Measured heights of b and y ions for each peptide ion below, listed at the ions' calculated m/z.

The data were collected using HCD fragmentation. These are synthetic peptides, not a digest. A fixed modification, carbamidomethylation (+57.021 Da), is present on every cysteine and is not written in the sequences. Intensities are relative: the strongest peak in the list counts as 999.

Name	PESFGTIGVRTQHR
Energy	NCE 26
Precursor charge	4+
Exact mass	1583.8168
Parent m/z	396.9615
MZ | rel. int. | annotation
:-: | :-: | :-:
175.119 | 50 | y1
227.103 | 40 | b2
285.163 | 10 | y7+++
314.135 | 40 | b3
322.858 | 10 | y8+++
349.196 | 10 | y5++
398.730 | 50 | y6++
427.241 | 999 | y7++
461.203 | 20 | b4
483.783 | 240 | y8++
518.225 | 20 | b5
534.307 | 30 | y9++
541.284 | 20 | y4
562.818 | 30 | y10++
619.272 | 40 | b6

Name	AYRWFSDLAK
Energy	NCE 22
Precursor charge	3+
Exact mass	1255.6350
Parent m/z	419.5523
MZ | rel. int. | annotation
:-: | :-: | :-:
147.113 | 130 | y1
218.150 | 110 | y2
235.108 | 60 | b2
267.150 | 90 | y5++
289.148 | 70 | b4++
331.234 | 180 | y3
340.684 | 30 | y6++
362.682 | 100 | b5++
391.209 | 70 | b3
406.198 | 40 | b6++
446.261 | 260 | y4
463.711 | 30 | b7++
511.775 | 739 | y8++
533.293 | 809 | y5
577.288 | 140 | b4
593.306 | 999 | y9++
680.361 | 140 | y6
724.357 | 100 | b5
866.441 | 10 | y7
926.416 | 50 | b7
1039.500 | 30 | b8

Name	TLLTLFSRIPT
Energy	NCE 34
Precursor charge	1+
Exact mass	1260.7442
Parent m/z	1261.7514
MZ | rel. int. | annotation
:-: | :-: | :-:
215.139 | 280 | b2
217.118 | 120 | y2
328.223 | 170 | b3
330.202 | 10 | y3
429.271 | 320 | b4
486.303 | 70 | y4
542.355 | 150 | b5
573.336 | 90 | y5
689.423 | 110 | b6
720.404 | 60 | y6
776.455 | 30 | b7
833.488 | 60 | y7
932.556 | 999 | b8
934.536 | 50 | y8
1045.641 | 230 | b9
1047.620 | 30 | y9
1142.693 | 80 | b10
1160.704 | 490 | y10

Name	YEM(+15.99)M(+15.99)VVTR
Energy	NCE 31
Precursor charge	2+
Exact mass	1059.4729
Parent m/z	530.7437
MZ | rel. int. | annotation
:-: | :-: | :-:
175.119 | 220 | y1
276.167 | 559 | y2
293.113 | 759 | b2
311.173 | 40 | y5++
375.235 | 729 | y3
384.691 | 779 | y6++
440.149 | 250 | b3
449.212 | 230 | y7++
474.303 | 450 | y4
587.184 | 90 | b4
621.339 | 519 | y5
686.252 | 80 | b5
768.374 | 999 | y6
897.417 | 320 | y7

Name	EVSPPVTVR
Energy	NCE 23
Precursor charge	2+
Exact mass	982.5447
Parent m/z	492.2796
MZ | rel. int. | annotation
:-: | :-: | :-:
175.119 | 30 | y1
229.118 | 130 | b2
274.187 | 20 | y2
286.182 | 40 | y5++
316.150 | 40 | b3
334.708 | 999 | y6++
375.235 | 140 | y3
378.224 | 390 | y7++
571.356 | 320 | y5
668.409 | 330 | y6
755.441 | 490 | y7

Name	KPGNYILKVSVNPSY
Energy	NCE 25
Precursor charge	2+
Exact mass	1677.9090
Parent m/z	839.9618
MZ | rel. int. | annotation
:-: | :-: | :-:
182.081 | 10 | y1
226.155 | 110 | b2
269.113 | 60 | y2
366.166 | 999 | y3
397.219 | 20 | b4
480.209 | 280 | y4
550.827 | 20 | b10++
560.283 | 50 | b5
579.277 | 20 | y5
600.361 | 30 | b11++
657.382 | 320 | b12++
666.309 | 60 | y6
673.367 | 100 | b6
705.909 | 190 | b13++
749.425 | 360 | b14++
765.378 | 40 | y7
775.914 | 120 | y14++
786.451 | 150 | b7
893.473 | 80 | y8
914.546 | 100 | b8
1006.557 | 60 | y9
1013.614 | 180 | b9
1100.646 | 50 | b10
1119.641 | 40 | y10
1199.715 | 210 | b11
1282.704 | 20 | y11
1313.758 | 490 | b12
1453.769 | 50 | y13
1550.821 | 30 | y14

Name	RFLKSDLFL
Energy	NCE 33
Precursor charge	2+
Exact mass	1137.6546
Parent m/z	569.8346
MZ | rel. int. | annotation
:-: | :-: | :-:
132.102 | 140 | y1
279.170 | 490 | y2
304.177 | 50 | b2
316.698 | 30 | b5++
374.211 | 380 | b6++
417.261 | 490 | b3
430.753 | 320 | b7++
504.287 | 200 | b8++
545.356 | 280 | b4
632.388 | 110 | b5
722.408 | 20 | y6
747.415 | 999 | b6
860.499 | 480 | b7
1007.567 | 100 | b8

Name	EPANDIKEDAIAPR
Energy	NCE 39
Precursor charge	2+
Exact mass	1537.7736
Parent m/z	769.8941
MZ | rel. int. | annotation
:-: | :-: | :-:
175.119 | 180 | y1
227.103 | 60 | b2
272.172 | 460 | y2
298.140 | 40 | b3
343.209 | 310 | y3
450.251 | 90 | y8++
456.293 | 150 | y4
527.330 | 999 | y5
642.357 | 360 | y6
656.846 | 40 | y12++
771.400 | 589 | y7
899.495 | 719 | y8
1012.579 | 290 | y9
1127.605 | 140 | y10
1241.648 | 120 | y11
1312.686 | 120 | y12

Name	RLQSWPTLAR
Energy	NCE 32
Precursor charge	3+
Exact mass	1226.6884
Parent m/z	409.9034
MZ | rel. int. | annotation
:-: | :-: | :-:
175.119 | 200 | y1
199.629 | 30 | b3++
246.156 | 60 | y2
270.192 | 120 | b2
279.174 | 170 | y5++
359.240 | 190 | y3
398.251 | 290 | b3
460.288 | 400 | y4
485.283 | 689 | b4
557.341 | 999 | y5
671.362 | 150 | b5

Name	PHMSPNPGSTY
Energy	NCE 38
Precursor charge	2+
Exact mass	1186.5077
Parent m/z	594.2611
MZ | rel. int. | annotation
:-: | :-: | :-:
182.081 | 549 | y1
235.119 | 989 | b2
275.626 | 30 | b5++
283.129 | 430 | y2
332.647 | 100 | b6++
366.159 | 200 | b3
370.161 | 30 | y3
381.174 | 40 | b7++
409.684 | 40 | b8++
453.191 | 440 | b4
524.235 | 310 | y5
550.244 | 70 | b5
664.287 | 999 | b6
818.361 | 100 | b8
905.393 | 80 | b9
1006.441 | 30 | b10

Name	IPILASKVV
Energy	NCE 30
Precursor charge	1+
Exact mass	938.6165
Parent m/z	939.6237
MZ | rel. int. | annotation
:-: | :-: | :-:
211.144 | 410 | b2
324.228 | 909 | b3
345.250 | 140 | y3
432.282 | 140 | y4
437.312 | 380 | b4
503.319 | 120 | y5
508.349 | 559 | b5
595.381 | 250 | b6
616.403 | 150 | y6
723.476 | 929 | b7
822.545 | 999 | b8
826.540 | 120 | y8

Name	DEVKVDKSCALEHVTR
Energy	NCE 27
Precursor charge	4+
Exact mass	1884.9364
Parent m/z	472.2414
MZ | rel. int. | annotation
:-: | :-: | :-:
175.119 | 30 | y1
245.077 | 100 | b2
256.651 | 30 | y4++
276.167 | 30 | y2
358.178 | 10 | y9+++
375.235 | 50 | y3
400.877 | 20 | y10+++
413.233 | 20 | y7++
451.235 | 10 | b8++
472.240 | 999 | b4
493.248 | 30 | y8++
504.577 | 30 | b13+++
512.294 | 20 | y4
514.940 | 120 | y13+++
536.764 | 50 | y9++
547.963 | 110 | y14+++
600.811 | 30 | y10++
641.337 | 10 | y5
658.325 | 20 | y11++
687.832 | 10 | b12++
707.859 | 30 | y12++

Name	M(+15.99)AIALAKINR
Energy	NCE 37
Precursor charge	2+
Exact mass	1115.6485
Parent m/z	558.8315
MZ | rel. int. | annotation
:-: | :-: | :-:
175.119 | 160 | y1
219.080 | 410 | b2
289.162 | 70 | y2
301.193 | 20 | y5++
332.164 | 450 | b3
357.735 | 70 | y6++
393.253 | 110 | y7++
402.246 | 120 | y3
403.201 | 90 | b4
449.795 | 80 | y8++
485.314 | 30 | y9++
530.341 | 210 | y4
601.378 | 509 | y5
714.462 | 460 | y6
785.499 | 999 | y7
898.583 | 350 | y8
969.620 | 100 | y9